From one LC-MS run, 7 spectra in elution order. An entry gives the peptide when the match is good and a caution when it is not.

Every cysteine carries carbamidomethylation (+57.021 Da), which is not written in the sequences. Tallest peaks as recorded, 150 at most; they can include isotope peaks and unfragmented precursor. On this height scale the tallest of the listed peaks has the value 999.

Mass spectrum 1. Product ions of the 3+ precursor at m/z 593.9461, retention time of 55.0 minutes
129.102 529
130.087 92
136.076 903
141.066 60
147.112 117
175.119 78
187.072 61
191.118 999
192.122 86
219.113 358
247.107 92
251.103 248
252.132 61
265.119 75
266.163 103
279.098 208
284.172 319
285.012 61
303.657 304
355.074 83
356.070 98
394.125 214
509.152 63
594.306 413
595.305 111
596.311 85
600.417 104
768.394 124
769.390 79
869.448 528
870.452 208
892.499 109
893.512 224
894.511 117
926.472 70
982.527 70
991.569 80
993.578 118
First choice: AFADYDDITNEQIHK
P(correct): 90%
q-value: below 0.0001
Observed mass: 1778.816 Da
Fragment assignments:
| m/z | ion |
|---|---|
| 129.102 | y1-H2O |
| 130.087 | y1-NH3 |
| 136.076 | imm(Y) |
| 147.112 | y1 |
| 187.072 | AD internal |
| 191.118 | a2 |
| 192.122 | a2 isotope |
| 219.113 | b2 |
| 251.103 | DY-CO internal |
| 266.163 | y2-H2O |
| 279.098 | DY internal |
| 284.172 | y2 |
| 394.125 | DYD internal |
| 509.152 | DYDD internal |
| 768.394 | y6 |
| 869.448 | y7 |
| 870.452 | y7 isotope |
| 982.527 | y8 |

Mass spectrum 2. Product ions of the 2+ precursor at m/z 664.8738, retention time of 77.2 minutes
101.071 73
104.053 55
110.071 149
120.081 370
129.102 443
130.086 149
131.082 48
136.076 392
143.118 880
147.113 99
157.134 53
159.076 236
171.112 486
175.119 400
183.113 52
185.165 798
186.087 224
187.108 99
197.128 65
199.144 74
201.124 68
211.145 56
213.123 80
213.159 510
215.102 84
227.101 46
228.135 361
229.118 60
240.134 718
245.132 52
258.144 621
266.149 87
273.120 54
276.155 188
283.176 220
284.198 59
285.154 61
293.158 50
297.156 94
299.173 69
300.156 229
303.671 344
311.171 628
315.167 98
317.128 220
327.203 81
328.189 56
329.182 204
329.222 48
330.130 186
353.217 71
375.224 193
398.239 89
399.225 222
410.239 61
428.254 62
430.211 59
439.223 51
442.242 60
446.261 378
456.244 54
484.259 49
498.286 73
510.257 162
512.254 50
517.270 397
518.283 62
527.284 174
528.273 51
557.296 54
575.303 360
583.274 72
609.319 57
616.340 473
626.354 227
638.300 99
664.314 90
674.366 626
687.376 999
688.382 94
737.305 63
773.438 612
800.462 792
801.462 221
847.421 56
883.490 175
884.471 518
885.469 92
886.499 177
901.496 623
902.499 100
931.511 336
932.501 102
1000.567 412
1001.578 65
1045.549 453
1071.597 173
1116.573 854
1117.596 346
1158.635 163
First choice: GLSAVQVVEAVEK
P(correct): 99%
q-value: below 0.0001
Observed mass: 1327.733 Da
Fragment assignments:
| m/z | ion |
|---|---|
| 101.071 | imm(Q) |
| 129.102 | y1-H2O |
| 130.086 | y1-NH3 |
| 143.118 | a2 |
| 147.113 | y1 |
| 171.112 | b2 |
| 240.134 | b3-H2O |
| 258.144 | b3 |
| 276.155 | y2 |
| 299.173 | AVQ internal |
| 300.156 | VEA internal |
| 311.171 | b4-H2O |
| 327.203 | VQV internal |
| 328.189 | VVE internal |
| 329.182 | b4 |
| 375.224 | y3 |
| 399.225 | VVEA internal |
| 410.239 | b5-H2O |
| 428.254 | b5 |
| 442.242 | y8-H2O++ |
| 446.261 | y4 |
| 456.244 | QVVE internal |
| 557.296 | y5-H2O |
| 575.303 | y5 |
| 674.366 | y6 |
| 773.438 | y7 |
| 883.490 | b9 |
| 884.471 | y8-NH3 |
| 885.469 | y8-NH3 isotope |
| 901.496 | y8 |
| 902.499 | y8 isotope |
| 1000.567 | y9 |
| 1001.578 | y9 isotope |
| 1071.597 | y10 |
| 1158.635 | y11 |
Looks chimeric with: LVANMLAVAGVDR (2+), giving y1 175.119, b2 213.159, b3 284.198, b4 398.239, y5 517.270, y6 616.340, y7 687.376, y8 800.462, y10 1045.549

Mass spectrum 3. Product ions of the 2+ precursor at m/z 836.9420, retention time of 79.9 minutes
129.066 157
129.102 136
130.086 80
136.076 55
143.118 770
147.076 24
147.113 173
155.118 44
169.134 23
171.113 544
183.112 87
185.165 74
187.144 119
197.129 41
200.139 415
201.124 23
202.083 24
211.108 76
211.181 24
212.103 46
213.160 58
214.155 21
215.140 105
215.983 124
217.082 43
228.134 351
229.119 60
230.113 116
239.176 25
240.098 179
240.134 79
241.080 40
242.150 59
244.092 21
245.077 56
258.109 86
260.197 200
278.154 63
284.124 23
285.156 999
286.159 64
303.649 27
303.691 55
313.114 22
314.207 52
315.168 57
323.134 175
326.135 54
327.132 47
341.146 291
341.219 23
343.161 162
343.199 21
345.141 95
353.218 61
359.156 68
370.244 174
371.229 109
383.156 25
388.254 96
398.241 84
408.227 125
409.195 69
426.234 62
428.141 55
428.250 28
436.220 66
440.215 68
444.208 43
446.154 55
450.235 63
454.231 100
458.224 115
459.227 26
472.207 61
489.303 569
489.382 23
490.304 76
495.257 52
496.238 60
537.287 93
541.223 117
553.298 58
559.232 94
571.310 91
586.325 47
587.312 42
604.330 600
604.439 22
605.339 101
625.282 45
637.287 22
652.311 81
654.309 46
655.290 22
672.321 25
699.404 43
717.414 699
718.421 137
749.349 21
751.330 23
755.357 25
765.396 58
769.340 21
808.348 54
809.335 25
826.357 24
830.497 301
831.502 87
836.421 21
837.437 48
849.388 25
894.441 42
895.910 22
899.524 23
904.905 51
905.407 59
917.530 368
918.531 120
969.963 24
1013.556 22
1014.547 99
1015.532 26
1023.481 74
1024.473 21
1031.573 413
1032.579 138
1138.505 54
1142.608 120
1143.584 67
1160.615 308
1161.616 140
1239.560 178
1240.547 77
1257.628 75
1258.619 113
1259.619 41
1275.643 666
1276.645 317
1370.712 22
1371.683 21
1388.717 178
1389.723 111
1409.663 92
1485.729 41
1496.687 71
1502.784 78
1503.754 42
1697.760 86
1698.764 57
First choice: GINLDENSIIDTQIK
P(correct): 99%
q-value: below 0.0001
Observed mass: 1671.869 Da
Fragment assignments:
| m/z | ion |
|---|---|
| 129.102 | y1-H2O |
| 130.086 | y1-NH3 |
| 143.118 | a2 |
| 147.113 | y1 |
| 171.113 | b2 |
| 183.112 | SI-H2O internal |
| 200.139 | IN-CO internal |
| 201.124 | SI internal |
| 202.083 | NS internal |
| 212.103 | TQ-H2O internal |
| 214.155 | QI-CO internal |
| 217.082 | DT internal |
| 228.134 | IN internal |
| 229.119 | LD internal |
| 230.113 | TQ internal |
| 242.150 | QI internal |
| 244.092 | EN internal |
| 245.077 | DE internal |
| 260.197 | y2 |
| 285.156 | b3 |
| 286.159 | b3 isotope |
| 314.207 | SII internal |
| 315.168 | NSI internal |
| 327.132 | DTQ-H2O internal |
| 341.219 | INL internal |
| 343.161 | NLD internal |
| 343.199 | TQI internal |
| 345.141 | DTQ internal |
| 370.244 | y3-H2O |
| 371.229 | y3-NH3 |
| 388.254 | y3 |
| 398.241 | b4 |
| 428.250 | NSII internal |
| 444.208 | ENSI internal |
| 446.154 | DENS internal |
| 458.224 | IDTQ internal |
| 459.227 | IDTQ internal isotope |
| 472.207 | NLDE internal |
| 489.303 | y4 |
| 490.304 | y4 isotope |
| 495.257 | b5-H2O |
| 496.238 | b5-NH3 |
| 586.325 | y5-H2O |
| 604.330 | y5 |
| 605.339 | y5 isotope |
| 625.282 | b6-NH3 |
| 699.404 | y6-H2O |
| 717.414 | y6 |
| 718.421 | y6 isotope |
| 826.357 | b8-NH3 |
| 830.497 | y7 |
| 831.502 | y7 isotope |
| 899.524 | y8-H2O |
| 917.530 | y8 |
| 918.531 | y8 isotope |
| 1013.556 | y9-H2O |
| 1014.547 | y9-NH3 |
| 1031.573 | y9 |
| 1032.579 | y9 isotope |
| 1142.608 | y10-H2O |
| 1143.584 | y10-NH3 |
| 1160.615 | y10 |
| 1161.616 | y10 isotope |
| 1257.628 | y11-H2O |
| 1258.619 | y11-NH3 |
| 1259.619 | y11-NH3 isotope |
| 1275.643 | y11 |
| 1276.645 | y11 isotope |
| 1370.712 | y12-H2O |
| 1388.717 | y12 |
| 1389.723 | y12 isotope |
Looks chimeric with: EQTIVIQSNSGLTDEEIDKMMK (3+), giving b2 258.109, y2 278.154, b3 359.156, y3 409.195, y4 537.287, b5 571.310, y5 652.311, y6 765.396, y7 894.441, y8 1023.481, y9 1138.505, y10 1239.560, y12 1409.663, y13 1496.687, y15 1697.760

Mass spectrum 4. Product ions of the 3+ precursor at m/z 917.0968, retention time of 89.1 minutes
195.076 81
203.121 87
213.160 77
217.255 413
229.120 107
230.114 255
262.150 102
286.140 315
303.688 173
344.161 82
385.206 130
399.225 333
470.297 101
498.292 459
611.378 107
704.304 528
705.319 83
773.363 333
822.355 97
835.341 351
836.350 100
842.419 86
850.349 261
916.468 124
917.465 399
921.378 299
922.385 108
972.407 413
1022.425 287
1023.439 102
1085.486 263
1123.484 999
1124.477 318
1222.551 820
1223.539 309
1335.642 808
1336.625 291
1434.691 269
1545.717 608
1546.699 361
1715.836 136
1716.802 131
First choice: TQGNYNNEIGLPYTVLHMPDDTEK
P(correct): 90%
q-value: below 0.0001
Observed mass: 2748.269 Da
Fragment assignments:
| m/z | ion |
|---|---|
| 230.114 | b2 |
| 704.304 | y6 |
| 773.363 | y13++ |
| 835.341 | y7 |
| 836.350 | y7 isotope |
| 921.378 | b8 |
| 922.385 | b8 isotope |
| 972.407 | y8 |
| 1085.486 | y9 |
| 1223.539 | y21-NH3++ |
| 1545.717 | y13 |
| 1715.836 | y15 |

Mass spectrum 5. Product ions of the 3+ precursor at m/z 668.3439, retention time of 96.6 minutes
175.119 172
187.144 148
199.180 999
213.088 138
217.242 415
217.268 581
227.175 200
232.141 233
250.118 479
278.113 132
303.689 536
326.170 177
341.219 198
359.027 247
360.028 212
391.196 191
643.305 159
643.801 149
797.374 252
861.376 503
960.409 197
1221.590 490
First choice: LLNYITPDIVHVM[Oxidation]MDGR
P(correct): 55%
Next best: LLNYITPDIVHVMM[Oxidation]DGR (prob. 35%)
Observed mass: 2002.010 Da
Fragment assignments (best match):
| m/z | ion |
|---|---|
| 175.119 | y1 |
| 199.180 | a2 |
| 227.175 | b2 |
| 232.141 | y2 |
| 326.170 | PDI internal |
| 341.219 | b3 |
| 391.196 | LNY internal |
| 643.305 | y11++ |
| 643.801 | y11++ isotope |
| 797.374 | y7-CH4SO |
| 861.376 | y7 |

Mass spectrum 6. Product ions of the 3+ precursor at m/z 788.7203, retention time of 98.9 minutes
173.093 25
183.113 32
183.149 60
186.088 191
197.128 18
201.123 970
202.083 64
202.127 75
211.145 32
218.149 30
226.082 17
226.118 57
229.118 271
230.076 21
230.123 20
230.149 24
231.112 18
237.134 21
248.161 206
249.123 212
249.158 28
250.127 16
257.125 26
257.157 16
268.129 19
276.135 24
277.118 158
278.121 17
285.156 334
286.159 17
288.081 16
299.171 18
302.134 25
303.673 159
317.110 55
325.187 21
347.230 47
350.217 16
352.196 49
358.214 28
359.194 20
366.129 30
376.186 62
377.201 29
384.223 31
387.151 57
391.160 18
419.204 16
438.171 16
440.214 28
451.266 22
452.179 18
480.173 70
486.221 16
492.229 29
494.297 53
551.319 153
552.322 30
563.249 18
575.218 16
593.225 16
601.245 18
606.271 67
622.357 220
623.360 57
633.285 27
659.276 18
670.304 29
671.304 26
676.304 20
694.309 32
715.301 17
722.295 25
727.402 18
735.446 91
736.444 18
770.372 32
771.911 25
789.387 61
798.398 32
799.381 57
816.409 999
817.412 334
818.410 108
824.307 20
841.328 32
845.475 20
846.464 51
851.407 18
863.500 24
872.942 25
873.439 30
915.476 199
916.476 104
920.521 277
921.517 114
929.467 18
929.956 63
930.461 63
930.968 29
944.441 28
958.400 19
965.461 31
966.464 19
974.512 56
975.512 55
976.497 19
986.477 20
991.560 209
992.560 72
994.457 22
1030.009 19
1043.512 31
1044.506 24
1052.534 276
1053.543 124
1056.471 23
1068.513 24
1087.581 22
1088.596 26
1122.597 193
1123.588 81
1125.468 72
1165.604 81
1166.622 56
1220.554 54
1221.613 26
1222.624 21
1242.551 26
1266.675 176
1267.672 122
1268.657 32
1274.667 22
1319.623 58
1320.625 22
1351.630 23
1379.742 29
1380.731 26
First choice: NAVVDGDVDNGSVMAGQIAGFVTK
P(correct): 99%
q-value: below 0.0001
Observed mass: 2363.139 Da
Fragment assignments:
| m/z | ion |
|---|---|
| 186.088 | b2 |
| 230.149 | y2-H2O |
| 248.161 | y2 |
| 257.125 | AGQ internal |
| 257.157 | a3 |
| 268.129 | b3-NH3 |
| 276.135 | AGF internal |
| 285.156 | b3 |
| 286.159 | b3 isotope |
| 288.081 | DGD internal |
| 299.171 | GQI internal |
| 347.230 | y3 |
| 384.223 | b4 |
| 387.151 | VDGD internal |
| 494.297 | y4 |
| 551.319 | y5 |
| 552.322 | y5 isotope |
| 622.357 | y6 |
| 623.360 | y6 isotope |
| 735.446 | y7 |
| 736.444 | y7 isotope |
| 770.372 | b8 |
| 846.464 | y8-NH3 |
| 863.500 | y8 |
| 920.521 | y9 |
| 921.517 | y9 isotope |
| 991.560 | y10 |
| 992.560 | y10 isotope |
| 1056.471 | b11 |
| 1122.597 | y11 |
| 1125.468 | b12-H2O |
| 1242.551 | b13 |

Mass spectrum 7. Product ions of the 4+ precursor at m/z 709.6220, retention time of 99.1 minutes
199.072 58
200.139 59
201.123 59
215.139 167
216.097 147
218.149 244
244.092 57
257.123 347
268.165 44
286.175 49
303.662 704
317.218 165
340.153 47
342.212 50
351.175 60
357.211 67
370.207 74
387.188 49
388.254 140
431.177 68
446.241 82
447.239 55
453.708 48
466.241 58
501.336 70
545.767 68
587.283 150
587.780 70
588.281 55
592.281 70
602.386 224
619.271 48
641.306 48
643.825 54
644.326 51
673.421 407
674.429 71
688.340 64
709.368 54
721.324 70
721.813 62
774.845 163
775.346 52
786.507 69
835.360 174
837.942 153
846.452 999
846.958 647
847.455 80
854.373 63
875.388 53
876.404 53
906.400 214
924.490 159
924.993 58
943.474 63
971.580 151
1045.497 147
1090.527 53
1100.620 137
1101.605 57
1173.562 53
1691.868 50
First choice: GQAIMSASELGVPGSHNVENALATIAVAK
P(correct): 99%
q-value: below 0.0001
Observed mass: 2834.459 Da
Fragment assignments:
| m/z | ion |
|---|---|
| 200.139 | y2-H2O |
| 201.123 | y2-NH3 |
| 215.139 | TI internal |
| 216.097 | EN-CO internal |
| 218.149 | y2 |
| 244.092 | EN internal |
| 257.123 | b3 |
| 268.165 | LAT-H2O internal |
| 286.175 | LAT internal |
| 317.218 | y3 |
| 342.212 | a4 |
| 351.175 | HNV internal |
| 357.211 | ALAT internal |
| 370.207 | b4 |
| 387.188 | SELG internal |
| 388.254 | y4 |
| 501.336 | y5 |
| 592.281 | PGSHNV internal |
| 602.386 | y6 |
| 641.306 | b7-H2O |
| 673.421 | y7 |
| 674.429 | y7 isotope |
| 786.507 | y8 |
| 837.942 | y17-NH3++ |
| 846.452 | y17++ |
| 846.958 | y17++ isotope |
| 847.455 | y17++ 2nd isotope |
| 875.388 | b9 |
| 924.490 | y19++ |
| 924.993 | y19++ isotope |
| 971.580 | y10 |
| 1045.497 | b11 |
| 1100.620 | y11 |

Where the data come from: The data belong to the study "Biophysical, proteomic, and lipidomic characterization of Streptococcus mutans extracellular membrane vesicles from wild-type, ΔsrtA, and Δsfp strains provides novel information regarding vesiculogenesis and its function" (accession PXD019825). Material from Streptococcus mutans serotype C was analysed. Digestion of the proteins employed trypsin. Measured on Q Exactive HF.